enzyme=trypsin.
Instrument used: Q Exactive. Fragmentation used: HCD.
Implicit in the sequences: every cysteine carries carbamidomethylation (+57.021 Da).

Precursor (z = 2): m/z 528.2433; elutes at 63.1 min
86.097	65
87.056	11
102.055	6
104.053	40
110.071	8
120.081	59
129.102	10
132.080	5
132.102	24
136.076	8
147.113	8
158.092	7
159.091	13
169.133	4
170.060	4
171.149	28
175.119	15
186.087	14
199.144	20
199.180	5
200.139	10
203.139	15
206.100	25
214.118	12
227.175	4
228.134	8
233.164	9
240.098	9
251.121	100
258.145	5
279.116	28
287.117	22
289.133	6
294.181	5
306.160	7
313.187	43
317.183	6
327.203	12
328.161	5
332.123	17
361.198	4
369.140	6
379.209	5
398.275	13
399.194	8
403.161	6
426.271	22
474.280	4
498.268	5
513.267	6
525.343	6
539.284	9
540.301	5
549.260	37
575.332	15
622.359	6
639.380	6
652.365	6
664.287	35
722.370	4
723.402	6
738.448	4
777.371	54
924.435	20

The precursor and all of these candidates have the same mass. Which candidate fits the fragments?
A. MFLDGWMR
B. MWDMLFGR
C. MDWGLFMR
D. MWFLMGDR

Select A (MFLDGWMR).

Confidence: 99%
Annotated peaks: 175.12 [y1]; 306.16 [y2]; 549.26 [y4]; 664.29 [y5]; 777.37 [y6]; 924.44 [y7]; 279.12 [b2]; 158.09 [y1-NH3]; 289.13 [y2-NH3]; 251.12 [a2]; 86.10 [immonium L/I]; 104.05 [immonium M]; 120.08 [immonium F]; 159.09 [immonium W]